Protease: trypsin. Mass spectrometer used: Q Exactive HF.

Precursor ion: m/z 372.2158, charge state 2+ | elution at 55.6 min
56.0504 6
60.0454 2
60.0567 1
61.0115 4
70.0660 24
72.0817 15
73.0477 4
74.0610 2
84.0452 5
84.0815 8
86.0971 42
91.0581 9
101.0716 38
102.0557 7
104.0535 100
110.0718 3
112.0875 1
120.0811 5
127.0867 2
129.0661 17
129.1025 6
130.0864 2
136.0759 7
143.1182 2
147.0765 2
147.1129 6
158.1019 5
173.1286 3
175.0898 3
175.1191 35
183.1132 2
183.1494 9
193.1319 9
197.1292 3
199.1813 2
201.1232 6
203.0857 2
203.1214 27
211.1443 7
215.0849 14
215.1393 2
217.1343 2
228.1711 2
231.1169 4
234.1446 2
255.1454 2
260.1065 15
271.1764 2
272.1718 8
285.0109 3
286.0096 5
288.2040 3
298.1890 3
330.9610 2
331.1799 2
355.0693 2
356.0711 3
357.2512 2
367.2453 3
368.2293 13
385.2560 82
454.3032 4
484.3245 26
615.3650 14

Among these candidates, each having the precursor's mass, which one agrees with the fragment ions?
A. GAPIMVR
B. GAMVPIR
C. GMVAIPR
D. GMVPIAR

Option: B; peptide: GAMVPIR. Matched ions (b and y): 3 for A, 7 for B, 3 for C and 1 for D.

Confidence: confident
Marked peaks: y(1) (175.1191); y(2) (288.2040); y(3) (385.2560); y(4) (484.3245); y(5) (615.3650); b(2) (129.0661); b(3) (260.1065); y(2)-NH3 (271.1764); y(3)-H2O (367.2453); y(3)-NH3 (368.2293); a(2) (101.0716); AM-CO internal (175.0898); PI-CO internal (183.1494); VP internal (197.1292); AM internal (203.0857); MV-CO internal (203.1214); PI internal (211.1443); MV internal (231.1169); Imm-P (70.0660); Imm-V (72.0817); Imm-L/I (86.0971); Imm-M (104.0535); Imm-R-NH3 (112.0875)